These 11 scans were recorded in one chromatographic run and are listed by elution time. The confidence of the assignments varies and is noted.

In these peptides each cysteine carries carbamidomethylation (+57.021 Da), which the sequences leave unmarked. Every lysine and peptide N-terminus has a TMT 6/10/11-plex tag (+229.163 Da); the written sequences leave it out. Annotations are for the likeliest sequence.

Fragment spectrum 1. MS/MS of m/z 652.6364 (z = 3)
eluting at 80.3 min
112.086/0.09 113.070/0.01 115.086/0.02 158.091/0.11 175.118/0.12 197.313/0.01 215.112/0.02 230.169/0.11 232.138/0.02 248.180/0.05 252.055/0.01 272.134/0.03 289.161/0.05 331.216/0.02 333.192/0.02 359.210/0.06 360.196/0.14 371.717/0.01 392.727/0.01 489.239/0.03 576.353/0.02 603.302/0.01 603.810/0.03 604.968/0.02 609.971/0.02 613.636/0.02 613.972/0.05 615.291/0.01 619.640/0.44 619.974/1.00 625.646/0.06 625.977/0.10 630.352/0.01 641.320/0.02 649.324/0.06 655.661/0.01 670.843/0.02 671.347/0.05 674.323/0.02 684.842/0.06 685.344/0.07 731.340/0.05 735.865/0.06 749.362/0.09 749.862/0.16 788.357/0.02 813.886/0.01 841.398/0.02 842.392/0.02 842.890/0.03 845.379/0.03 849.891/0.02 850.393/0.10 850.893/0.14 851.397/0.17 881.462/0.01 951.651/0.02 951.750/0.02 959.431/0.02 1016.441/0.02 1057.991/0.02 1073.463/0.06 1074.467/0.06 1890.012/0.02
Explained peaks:
m/z 112.086: imm R-NH3
m/z 158.091: y1-NH3
m/z 175.118: y1
m/z 215.112: y2-NH3
m/z 230.169: intact tag
m/z 232.138: y2
m/z 272.134: y3-NH3
m/z 289.161: y3
m/z 331.216: a1
m/z 359.210: b1
m/z 360.196: y4
m/z 392.727: b5-H3PO4^2
m/z 489.239: y5
m/z 615.291: y16^2
m/z 619.640: precursor-H3PO4^3
m/z 619.974: precursor-H3PO4^3 M+1
m/z 649.324: b14-H3PO4^2
m/z 674.323: y8
m/z 684.842: b15-H3PO4^2
m/z 685.344: b15-H3PO4^2 M+1
m/z 731.340: y9
m/z 749.362: b16-H3PO4^2
m/z 749.862: y19-H3PO4^2
m/z 788.357: y10
m/z 845.379: y11
m/z 959.431: y13
m/z 1016.441: y14
m/z 1073.463: y15
m/z 1074.467: y15 M+1
First choice: ES(ph)LSRGGGGGGGGGAEAGGR at M+1
Certainty: possible, 55%
Alternatives: ESLS(ph)RGGGGGGGGGAEAGGR at M+1 (possible, 40%)
Too few site-determining ions to place the modification firmly.

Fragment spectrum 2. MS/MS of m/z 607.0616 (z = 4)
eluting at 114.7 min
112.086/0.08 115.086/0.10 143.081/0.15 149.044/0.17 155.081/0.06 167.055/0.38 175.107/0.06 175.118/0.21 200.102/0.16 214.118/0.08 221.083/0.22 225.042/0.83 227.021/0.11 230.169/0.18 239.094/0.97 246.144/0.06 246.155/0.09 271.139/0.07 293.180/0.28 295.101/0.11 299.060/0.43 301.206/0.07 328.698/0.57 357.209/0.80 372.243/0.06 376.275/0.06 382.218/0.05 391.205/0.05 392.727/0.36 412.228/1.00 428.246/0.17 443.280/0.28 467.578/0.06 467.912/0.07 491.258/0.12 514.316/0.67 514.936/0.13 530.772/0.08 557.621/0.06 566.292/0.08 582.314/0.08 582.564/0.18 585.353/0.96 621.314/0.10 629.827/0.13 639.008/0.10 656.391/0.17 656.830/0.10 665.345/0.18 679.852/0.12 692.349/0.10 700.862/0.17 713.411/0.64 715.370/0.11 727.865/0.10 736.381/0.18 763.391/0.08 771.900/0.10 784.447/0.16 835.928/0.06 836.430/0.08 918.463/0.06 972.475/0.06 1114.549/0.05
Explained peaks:
m/z 112.086: imm R-NH3
m/z 175.118: y1
m/z 200.102: int AAG
m/z 214.118: int AAA
m/z 230.169: intact tag
m/z 246.155: y2
m/z 271.139: int AAAG
m/z 301.206: b1
m/z 372.243: b2
m/z 382.218: int AGRP
m/z 412.228: y4-H3PO4
m/z 443.280: b3
m/z 514.316: b4
m/z 582.314: precursor-H3PO4^4
m/z 582.564: precursor-H3PO4^4 M+1
m/z 585.353: b5
m/z 629.827: y12-H3PO4^2
m/z 639.008: b20^3
m/z 656.391: b6
m/z 665.345: y13-H3PO4^2
m/z 700.862: y14-H3PO4^2
m/z 713.411: b7
m/z 736.381: y15-H3PO4^2
m/z 771.900: y16-H3PO4^2
m/z 784.447: b8
m/z 835.928: y18-H3PO4^2
m/z 836.430: y18-H3PO4^2 M+1
First choice: AAAAAAGAAAAAGAGRPHRDPS(ph)AR at M+1
Certainty: confident, 99%
Alternatives: none in contention
PTMs: phosphorylation on S22

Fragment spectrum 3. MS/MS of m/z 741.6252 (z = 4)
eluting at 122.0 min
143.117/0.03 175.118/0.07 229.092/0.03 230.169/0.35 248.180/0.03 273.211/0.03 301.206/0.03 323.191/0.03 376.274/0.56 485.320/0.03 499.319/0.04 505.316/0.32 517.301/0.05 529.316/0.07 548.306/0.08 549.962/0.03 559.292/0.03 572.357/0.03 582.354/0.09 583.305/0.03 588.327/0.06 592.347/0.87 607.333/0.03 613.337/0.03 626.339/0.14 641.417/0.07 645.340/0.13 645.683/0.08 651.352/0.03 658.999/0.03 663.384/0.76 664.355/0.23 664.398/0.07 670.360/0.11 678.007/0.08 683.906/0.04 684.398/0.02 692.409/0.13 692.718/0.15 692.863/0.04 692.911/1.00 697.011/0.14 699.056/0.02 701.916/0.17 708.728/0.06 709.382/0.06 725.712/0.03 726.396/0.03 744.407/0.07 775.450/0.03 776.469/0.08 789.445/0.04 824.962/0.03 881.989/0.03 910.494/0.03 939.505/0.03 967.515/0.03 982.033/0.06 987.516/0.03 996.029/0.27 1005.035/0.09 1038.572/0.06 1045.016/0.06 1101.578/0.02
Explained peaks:
m/z 229.092: int GGGG
m/z 230.169: intact tag
m/z 273.211: a1
m/z 301.206: b1
m/z 323.191: y4-H2O^2
m/z 376.274: y1
m/z 499.319: b6-H3PO4^2
m/z 505.316: y2
m/z 548.306: b6^2
m/z 592.347: y3
m/z 663.384: y4
m/z 776.469: y5
m/z 1045.016: b20-H3PO4^2
m/z 1101.578: y11-NH3
First choice: AGGS(ph)RKPS(ph)QTGGAAGGGGGGLASEK at M+1
Certainty: possible, 45%
Alternatives: AGGS(ph)RKPSQT(ph)GGAAGGGGGGLASEK at M+1 (possible, 40%)
Too few site-determining ions to place the modification firmly.

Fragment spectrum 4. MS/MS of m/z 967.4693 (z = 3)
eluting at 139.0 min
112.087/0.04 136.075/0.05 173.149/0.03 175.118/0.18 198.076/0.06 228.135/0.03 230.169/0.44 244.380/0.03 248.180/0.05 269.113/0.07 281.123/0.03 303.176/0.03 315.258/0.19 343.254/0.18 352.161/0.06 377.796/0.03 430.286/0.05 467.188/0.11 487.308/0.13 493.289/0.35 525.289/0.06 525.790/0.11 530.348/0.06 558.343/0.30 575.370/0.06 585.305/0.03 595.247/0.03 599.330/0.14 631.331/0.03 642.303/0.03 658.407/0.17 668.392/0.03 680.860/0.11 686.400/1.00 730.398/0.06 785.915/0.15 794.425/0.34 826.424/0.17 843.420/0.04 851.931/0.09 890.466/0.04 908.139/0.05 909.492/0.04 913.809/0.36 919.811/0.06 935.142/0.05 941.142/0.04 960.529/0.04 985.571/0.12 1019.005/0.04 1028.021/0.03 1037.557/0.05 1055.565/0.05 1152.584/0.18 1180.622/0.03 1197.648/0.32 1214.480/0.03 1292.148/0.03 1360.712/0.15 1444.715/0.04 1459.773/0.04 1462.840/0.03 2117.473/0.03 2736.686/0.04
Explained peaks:
m/z 112.087: imm R-NH3
m/z 175.118: y1
m/z 230.169: intact tag
m/z 487.308: b3
m/z 631.331: b11^2
m/z 680.860: b12^2
m/z 890.466: b6
m/z 1360.712: b12
First choice: GISCSRVSGAGVAAT(ph)AANAPQCSTAAR
Certainty: unlikely, 10%
Alternatives: LS(ph)AGGGVSGAMAALPS(ph)QQLQQQRVR at M+1 (unlikely, 10%); LSAGGGVS(ph)GAMAALPS(ph)QQLQQQRVR at M+1 (unlikely, 5%)

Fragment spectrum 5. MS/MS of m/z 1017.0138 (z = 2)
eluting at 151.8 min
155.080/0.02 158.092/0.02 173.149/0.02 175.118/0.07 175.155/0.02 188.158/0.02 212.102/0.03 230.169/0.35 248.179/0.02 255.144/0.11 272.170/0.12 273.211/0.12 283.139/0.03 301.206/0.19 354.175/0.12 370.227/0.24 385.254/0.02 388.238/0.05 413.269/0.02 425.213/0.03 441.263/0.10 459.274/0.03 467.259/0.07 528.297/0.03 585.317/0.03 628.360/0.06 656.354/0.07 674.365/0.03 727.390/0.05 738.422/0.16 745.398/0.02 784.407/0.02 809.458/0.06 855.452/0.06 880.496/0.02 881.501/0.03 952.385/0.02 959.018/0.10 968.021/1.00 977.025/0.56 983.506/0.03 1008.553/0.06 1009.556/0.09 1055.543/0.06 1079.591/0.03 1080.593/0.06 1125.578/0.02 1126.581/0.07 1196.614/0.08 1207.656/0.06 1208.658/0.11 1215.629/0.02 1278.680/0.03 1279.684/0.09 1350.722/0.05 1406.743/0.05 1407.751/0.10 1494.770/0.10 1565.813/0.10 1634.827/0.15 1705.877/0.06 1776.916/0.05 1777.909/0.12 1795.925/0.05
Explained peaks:
m/z 158.092: y1-NH3
m/z 175.118: y1
m/z 212.102: int PGG
m/z 230.169: intact tag
m/z 255.144: y2-NH3
m/z 272.170: y2
m/z 273.211: a1
m/z 283.139: int APGG
m/z 301.206: b1
m/z 354.175: int PGGAA
m/z 370.227: b2-H2O
m/z 385.254: y3
m/z 388.238: b2
m/z 441.263: b3-H2O
m/z 459.274: b3
m/z 467.259: int PGGAAL
m/z 528.297: b4-H3PO4
m/z 585.317: b5-H3PO4
m/z 656.354: b6-H3PO4
m/z 727.390: b7-H3PO4
m/z 738.422: y8
m/z 784.407: b8-H3PO4
m/z 809.458: y9
m/z 855.452: b9-H3PO4
m/z 880.496: y10
m/z 881.501: y10 M+1
m/z 983.506: b11-H3PO4
m/z 1008.553: y12
m/z 1009.556: y12 M+1
m/z 1079.591: y13
m/z 1080.593: y13 M+1
m/z 1125.578: b13-H3PO4
m/z 1126.581: b13-H3PO4 M+1
m/z 1196.614: b14-H3PO4
m/z 1207.656: y15
m/z 1208.658: y15 M+1
m/z 1278.680: y16
m/z 1279.684: y16 M+1
m/z 1406.743: y18
m/z 1407.751: y18 M+1
First choice: ASAS(ph)GAAGAAGAAAPGGAALPR at M+1
Certainty: probable, 90%
Alternatives: AS(ph)ASGAAGAAGAAAPGGAALPR at M+1 (unlikely, 5%)
Too few site-determining ions to place the modification firmly.
PTMs: phosphorylation on S4

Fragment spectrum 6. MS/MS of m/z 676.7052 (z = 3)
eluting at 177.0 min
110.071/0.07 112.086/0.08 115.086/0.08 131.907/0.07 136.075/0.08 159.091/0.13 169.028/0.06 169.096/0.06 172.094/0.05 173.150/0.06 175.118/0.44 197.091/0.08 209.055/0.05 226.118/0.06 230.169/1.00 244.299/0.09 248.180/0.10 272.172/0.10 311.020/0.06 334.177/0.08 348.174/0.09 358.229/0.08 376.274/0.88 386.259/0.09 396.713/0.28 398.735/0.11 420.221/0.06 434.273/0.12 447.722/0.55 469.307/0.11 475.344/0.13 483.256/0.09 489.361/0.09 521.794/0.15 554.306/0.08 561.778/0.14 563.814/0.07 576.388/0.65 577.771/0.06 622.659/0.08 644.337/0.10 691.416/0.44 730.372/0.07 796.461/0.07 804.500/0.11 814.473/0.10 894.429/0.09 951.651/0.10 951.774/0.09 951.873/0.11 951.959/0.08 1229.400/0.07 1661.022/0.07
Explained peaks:
m/z 112.086: imm R-NH3
m/z 230.169: intact tag
m/z 348.174: b4^2
m/z 376.274: y1
m/z 398.735: b6-H3PO4^2
m/z 447.722: b6^2
m/z 469.307: b2-H3PO4
m/z 489.361: y2
m/z 561.778: b8^2
m/z 576.388: y3
m/z 691.416: y4
m/z 796.461: b6-H3PO4
m/z 804.500: y5
m/z 894.429: b6
First choice: RT(ph)GAAQVETLDSLK at M+1
Certainty: confident, 99%
Alternatives: none in contention
PTMs: phosphorylation on T2

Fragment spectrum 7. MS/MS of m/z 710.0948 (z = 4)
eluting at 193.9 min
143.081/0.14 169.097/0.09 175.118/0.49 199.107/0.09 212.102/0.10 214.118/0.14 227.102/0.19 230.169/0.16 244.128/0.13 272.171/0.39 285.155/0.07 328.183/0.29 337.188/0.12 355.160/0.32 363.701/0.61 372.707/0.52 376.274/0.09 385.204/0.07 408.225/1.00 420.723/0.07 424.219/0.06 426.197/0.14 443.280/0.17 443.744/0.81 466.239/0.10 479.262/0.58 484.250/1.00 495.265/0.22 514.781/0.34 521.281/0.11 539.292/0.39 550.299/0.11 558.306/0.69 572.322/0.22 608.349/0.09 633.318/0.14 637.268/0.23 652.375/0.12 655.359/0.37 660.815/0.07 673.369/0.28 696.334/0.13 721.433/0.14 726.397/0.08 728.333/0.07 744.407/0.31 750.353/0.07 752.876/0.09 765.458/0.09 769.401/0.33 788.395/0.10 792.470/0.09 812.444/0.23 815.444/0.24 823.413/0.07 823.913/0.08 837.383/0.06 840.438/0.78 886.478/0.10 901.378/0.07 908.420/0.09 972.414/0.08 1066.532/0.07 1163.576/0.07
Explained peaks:
m/z 175.118: y1
m/z 214.118: int AAA
m/z 230.169: intact tag
m/z 244.128: int TAA
m/z 285.155: int AAAA
m/z 443.280: b3
m/z 466.239: y4-H2O
m/z 484.250: y4
m/z 572.322: b4
m/z 655.359: b5-H2O
m/z 673.369: b5
m/z 726.397: b6-H2O
m/z 728.333: y14-H3PO4^2
m/z 744.407: b6
m/z 815.444: b7
m/z 886.478: b8
First choice: AAAETAAAAAAALAASGSDRPM(ox)T(ph)PPDR at M+1
Certainty: possible, 45%
Alternatives: AAAETAAAAAAALAAS(ph)GSDRPM(ox)TPPDR at M+1 (unlikely, 25%); AAAETAAAAAAALAASGS(ph)DRPM(ox)TPPDR at M+1 (unlikely, 20%)
Too few site-determining ions to place the modification firmly.

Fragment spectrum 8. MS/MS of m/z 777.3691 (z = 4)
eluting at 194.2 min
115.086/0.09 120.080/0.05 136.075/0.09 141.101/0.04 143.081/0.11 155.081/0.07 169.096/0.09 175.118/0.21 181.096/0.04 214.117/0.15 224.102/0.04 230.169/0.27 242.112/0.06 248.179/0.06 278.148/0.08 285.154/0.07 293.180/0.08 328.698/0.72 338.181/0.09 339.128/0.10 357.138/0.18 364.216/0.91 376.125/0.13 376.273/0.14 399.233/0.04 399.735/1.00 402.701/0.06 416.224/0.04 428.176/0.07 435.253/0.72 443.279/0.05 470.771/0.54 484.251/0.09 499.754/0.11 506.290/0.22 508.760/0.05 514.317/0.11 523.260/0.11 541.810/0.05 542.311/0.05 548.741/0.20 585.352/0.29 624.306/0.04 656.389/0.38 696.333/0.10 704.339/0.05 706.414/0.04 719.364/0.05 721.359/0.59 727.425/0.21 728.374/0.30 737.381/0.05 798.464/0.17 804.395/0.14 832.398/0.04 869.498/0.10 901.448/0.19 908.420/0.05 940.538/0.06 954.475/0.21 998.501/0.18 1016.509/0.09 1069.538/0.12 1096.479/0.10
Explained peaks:
m/z 136.075: imm Y
m/z 175.118: y1
m/z 214.117: int AAA
m/z 224.102: int PGS-H2O
m/z 230.169: intact tag
m/z 242.112: int PGS
m/z 285.154: int AAAA
m/z 338.181: y2
m/z 357.138: int PGSD
m/z 376.125: int PPT(ph)
m/z 402.701: y7-H3PO4^2
m/z 428.176: int PGSDA
m/z 443.279: b3
m/z 499.754: y9-H3PO4^2
m/z 514.317: b4
m/z 523.260: y4
m/z 548.741: y9^2
m/z 585.352: b5
m/z 624.306: y5
m/z 656.389: b6
m/z 704.339: y6-NH3
m/z 721.359: y6
m/z 727.425: b7
m/z 798.464: b8
m/z 804.395: y7-H3PO4
m/z 869.498: b9
m/z 901.448: y8-H3PO4
m/z 940.538: b10
m/z 998.501: y9-H3PO4
m/z 1069.538: y10-H3PO4
m/z 1096.479: y9
First choice: AAAAAAAAAAAAAAADNGPGSDAPPT(ph)PTGQYR at M+2
Certainty: probable, 90%
Alternatives: none in contention
PTMs: phosphorylation on T26

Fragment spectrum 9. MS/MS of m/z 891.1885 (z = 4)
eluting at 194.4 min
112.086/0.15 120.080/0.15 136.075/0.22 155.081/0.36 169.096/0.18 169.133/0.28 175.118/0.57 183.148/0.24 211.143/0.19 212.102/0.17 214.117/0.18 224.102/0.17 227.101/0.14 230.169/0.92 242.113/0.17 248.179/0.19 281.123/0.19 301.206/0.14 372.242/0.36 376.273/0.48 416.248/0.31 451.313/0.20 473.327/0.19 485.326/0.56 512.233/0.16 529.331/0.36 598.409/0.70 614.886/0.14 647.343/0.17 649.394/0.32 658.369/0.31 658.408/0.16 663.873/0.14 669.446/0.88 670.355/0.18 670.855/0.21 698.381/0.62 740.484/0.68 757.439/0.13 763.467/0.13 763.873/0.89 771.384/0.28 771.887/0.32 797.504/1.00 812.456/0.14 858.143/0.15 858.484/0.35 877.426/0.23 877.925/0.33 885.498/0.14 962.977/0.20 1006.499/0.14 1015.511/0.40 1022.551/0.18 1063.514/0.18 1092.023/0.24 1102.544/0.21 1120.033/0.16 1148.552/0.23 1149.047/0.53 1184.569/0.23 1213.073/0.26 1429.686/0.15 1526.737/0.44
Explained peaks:
m/z 112.086: imm R-NH3
m/z 136.075: imm Y
m/z 175.118: y1
m/z 212.102: int GPG
m/z 224.102: int PGS-H2O
m/z 230.169: intact tag
m/z 242.113: int PGS
m/z 301.206: b1
m/z 372.242: b2
m/z 485.326: b3
m/z 598.409: b4
m/z 669.446: b5
m/z 670.355: y12-H3PO4^2
m/z 670.855: y12-H3PO4^2 M+1
m/z 740.484: b6
m/z 771.384: y14-H3PO4^2
m/z 771.887: y14-H3PO4^2 M+1
m/z 797.504: b7
m/z 877.426: y16-H3PO4^2
m/z 877.925: y16-H3PO4^2 M+1
m/z 1120.033: y23-H3PO4^2
m/z 1148.552: y24-H3PO4^2
m/z 1149.047: y24-H3PO4^2 M+1
First choice: AAILAAGPGSGAGGGGGSGLPDSDRASLVS(ph)AAYTYR at M+2
Certainty: possible, 50%
Alternatives: AAILAAGPGSGAGGGGGSGLPDSDRAS(ph)LVSAAYTYR at M+2 (unlikely, 25%); AAILAAGPGSGAGGGGGSGLPDSDRASLVSAAYT(ph)YR at M+2 (unlikely, 10%)
Too few site-determining ions to place the modification firmly.

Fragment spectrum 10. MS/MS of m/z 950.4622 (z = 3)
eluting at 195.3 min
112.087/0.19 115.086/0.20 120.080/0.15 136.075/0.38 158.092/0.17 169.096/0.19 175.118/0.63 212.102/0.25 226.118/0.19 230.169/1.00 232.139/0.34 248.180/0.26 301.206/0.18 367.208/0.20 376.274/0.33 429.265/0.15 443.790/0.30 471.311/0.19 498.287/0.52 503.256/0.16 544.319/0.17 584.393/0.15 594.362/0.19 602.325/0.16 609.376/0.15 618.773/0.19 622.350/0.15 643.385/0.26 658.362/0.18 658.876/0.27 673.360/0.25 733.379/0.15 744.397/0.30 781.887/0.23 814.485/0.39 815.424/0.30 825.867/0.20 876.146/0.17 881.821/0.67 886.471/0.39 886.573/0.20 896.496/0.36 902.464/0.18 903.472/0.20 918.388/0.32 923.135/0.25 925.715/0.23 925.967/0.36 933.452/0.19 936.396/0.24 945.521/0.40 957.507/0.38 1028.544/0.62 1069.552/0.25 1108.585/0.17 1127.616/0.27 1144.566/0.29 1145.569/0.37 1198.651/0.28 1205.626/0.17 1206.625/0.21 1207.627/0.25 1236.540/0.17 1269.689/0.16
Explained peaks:
m/z 112.087: imm R-NH3
m/z 158.092: y1-NH3
m/z 175.118: y1
m/z 230.169: intact tag
m/z 232.139: y2
m/z 301.206: b1
m/z 429.265: b2
m/z 498.287: b3-H3PO4
m/z 503.256: y5
m/z 602.325: y6
m/z 673.360: y7
m/z 744.397: y8
m/z 886.471: y10
m/z 936.396: b7-H2O
m/z 957.507: y11
m/z 1028.544: y12
m/z 1127.616: y13
m/z 1198.651: y14
m/z 1236.540: b10
m/z 1269.689: y15
First choice: AQS(ph)PSSSPNASQQAAVAAAAAAVAAEGR at M+1
Certainty: likely, 80%
Alternatives: AQS(ph)PSSSPNASQQ(deam)AAVAAAAAAVAAEGR (unlikely, 5%); AQS(ph)PSSSPNASQ(deam)QAAVAAAAAAVAAEGR (unlikely, 5%)
The extra dalton could be deamidation or an isotope peak.

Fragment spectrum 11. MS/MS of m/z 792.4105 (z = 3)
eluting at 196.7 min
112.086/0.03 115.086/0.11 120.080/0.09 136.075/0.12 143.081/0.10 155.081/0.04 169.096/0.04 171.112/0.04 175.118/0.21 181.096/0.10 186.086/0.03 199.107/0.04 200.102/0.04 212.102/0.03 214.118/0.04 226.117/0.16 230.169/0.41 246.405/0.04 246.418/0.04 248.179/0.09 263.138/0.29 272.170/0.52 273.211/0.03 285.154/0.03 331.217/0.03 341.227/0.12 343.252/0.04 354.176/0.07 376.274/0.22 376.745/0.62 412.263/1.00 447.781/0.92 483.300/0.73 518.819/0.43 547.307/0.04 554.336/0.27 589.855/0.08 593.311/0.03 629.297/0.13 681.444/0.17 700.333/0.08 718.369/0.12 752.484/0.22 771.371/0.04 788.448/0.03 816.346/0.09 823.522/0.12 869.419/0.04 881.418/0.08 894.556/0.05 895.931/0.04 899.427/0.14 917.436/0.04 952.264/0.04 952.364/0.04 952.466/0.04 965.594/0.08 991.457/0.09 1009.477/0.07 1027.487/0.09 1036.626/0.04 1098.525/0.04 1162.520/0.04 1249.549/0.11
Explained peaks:
m/z 112.086: imm R-NH3
m/z 175.118: y1
m/z 186.086: int GAG
m/z 200.102: int GAA
m/z 214.118: int AAA
m/z 230.169: intact tag
m/z 272.170: y2
m/z 285.154: int AAAA
m/z 343.252: b1
m/z 629.297: y7-H3PO4
m/z 681.444: b5
m/z 700.333: y8-H3PO4
m/z 752.484: b6
m/z 771.371: y9-H3PO4
m/z 823.522: b7
m/z 894.556: b8
m/z 899.427: y11-H3PO4
m/z 965.594: b9
m/z 1027.487: y13-H3PO4
m/z 1036.626: b10
m/z 1098.525: y14-H3PO4
First choice: LAPLGAAAAAAAAGAGAAAGSGSS(ph)PR at M+1
Certainty: likely, 80%
Alternatives: LAPLGAAAAAAAAGAGAAAGS(ph)GSSPR at M+1 (unlikely, 10%); LAPLGAAAAAAAAGAGAAAGSGS(ph)SPR at M+1 (unlikely, 10%)
Too few site-determining ions to place the modification firmly.

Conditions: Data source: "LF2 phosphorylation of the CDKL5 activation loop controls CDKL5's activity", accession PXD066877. The sample material stems from Chlamydomonas reinhardtii. Conditions of this sample: method: TMT 6-plex, Q Exactive Plus. Cleaved with trypsin. Fragmentation was done with HCD.